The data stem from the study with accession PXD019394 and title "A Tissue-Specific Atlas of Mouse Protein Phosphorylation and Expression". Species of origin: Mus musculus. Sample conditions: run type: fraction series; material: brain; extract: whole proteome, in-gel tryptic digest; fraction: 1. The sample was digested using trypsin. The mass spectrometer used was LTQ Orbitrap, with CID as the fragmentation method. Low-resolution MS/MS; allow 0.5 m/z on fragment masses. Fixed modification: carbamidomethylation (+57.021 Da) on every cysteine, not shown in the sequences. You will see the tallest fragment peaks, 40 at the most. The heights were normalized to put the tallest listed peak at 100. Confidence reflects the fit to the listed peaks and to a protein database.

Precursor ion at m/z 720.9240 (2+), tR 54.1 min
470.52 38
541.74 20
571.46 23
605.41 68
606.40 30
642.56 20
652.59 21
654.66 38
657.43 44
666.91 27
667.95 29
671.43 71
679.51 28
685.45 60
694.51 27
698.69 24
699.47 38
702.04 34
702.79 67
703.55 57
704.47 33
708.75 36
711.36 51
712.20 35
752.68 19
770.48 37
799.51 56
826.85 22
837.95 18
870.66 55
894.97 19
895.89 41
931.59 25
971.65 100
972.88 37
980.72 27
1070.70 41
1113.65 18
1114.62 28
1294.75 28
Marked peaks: 571.46 -> b6; 642.56 -> b7; 671.43 -> y6; 770.48 -> b8; 799.51 -> y7; 870.66 -> y8; 971.65 -> y9; 980.72 -> b10; 1070.70 -> y10; 1294.75 -> b13
Shortlist:
1. SGLIVTAQPLNTVK, probability 99%
Modified residues: none | Elemental formula: C64H113N17O20 | Monoisotopic mass: 1439.8348 Da | Precursor mass error: -0.9 ppm | Matched intensity: 31% | Backbone bonds with an ion: 7 of 13 | From protein: Protocadherin Fat 3 (Fat3, Q8BNA6) | Protein positions: 425-438 | Taxon: Mus musculus | Measured neutral mass: 1439.833 Da